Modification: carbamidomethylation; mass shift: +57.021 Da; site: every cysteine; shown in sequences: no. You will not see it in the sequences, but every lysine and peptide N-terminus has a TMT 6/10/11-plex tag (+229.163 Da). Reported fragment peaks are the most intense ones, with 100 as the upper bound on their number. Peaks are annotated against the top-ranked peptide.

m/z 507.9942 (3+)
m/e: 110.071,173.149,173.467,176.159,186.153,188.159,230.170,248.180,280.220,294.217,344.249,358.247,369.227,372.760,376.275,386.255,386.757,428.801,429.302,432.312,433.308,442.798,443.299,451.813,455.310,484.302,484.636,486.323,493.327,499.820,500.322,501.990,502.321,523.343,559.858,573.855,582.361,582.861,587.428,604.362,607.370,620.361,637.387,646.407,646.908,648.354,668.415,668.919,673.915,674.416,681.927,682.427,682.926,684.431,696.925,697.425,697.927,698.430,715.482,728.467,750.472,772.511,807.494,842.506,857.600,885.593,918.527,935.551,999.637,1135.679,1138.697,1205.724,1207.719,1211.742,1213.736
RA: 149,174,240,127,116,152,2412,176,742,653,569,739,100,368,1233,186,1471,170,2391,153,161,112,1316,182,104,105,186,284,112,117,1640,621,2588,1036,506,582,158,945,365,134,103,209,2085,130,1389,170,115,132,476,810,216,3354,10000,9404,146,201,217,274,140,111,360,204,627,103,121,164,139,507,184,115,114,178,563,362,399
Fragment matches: tag ion at 230.170 | b(1)^2 at 294.217 | b(2)^2 at 358.247 | y(1) at 376.275 | b(3)^2 at 386.757 | b(4)^2 at 443.299 | b(5)^2 at 500.322 | parent-H2O^3 at 501.990 | parent-NH3^3 at 502.321 | y(2) at 523.343 | b(6)^2 at 573.855 | b(1) at 587.428 | y(3)-NH3 at 620.361 | y(3) at 637.387 | b(2) at 715.482 | y(4) at 750.472 | b(3) at 772.511 | y(5) at 807.494 | a(4) at 857.600 | b(4) at 885.593 | y(6)-NH3 at 918.527 | y(6) at 935.551 | b(5) at 999.637
Best match: KQGINFK [99%]
Molecular formula: C62[13C]12H123N14[15N]3O16
Calculated monoisotopic mass: 1520.9647 Da
Precursor mass error: -2.6 ppm
Backbone bonds with an ion: 6 of 6
Protein's organism: Chaetomium thermophilum
Observed mass: 1520.961 Da

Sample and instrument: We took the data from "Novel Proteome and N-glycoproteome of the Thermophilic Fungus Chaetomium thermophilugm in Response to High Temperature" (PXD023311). This one is from Thermochaetoides thermophila. Sample conditions: strain: CGMCC 3.17990; material: mycelium; medium: CCM medium; time: 3 days growth; temperature: 30, 50 and 55 °C mixed in one TMT set; fraction: 13. Proteolysis: trypsin. Instrument = Q Exactive Plus; fragmentation = HCD.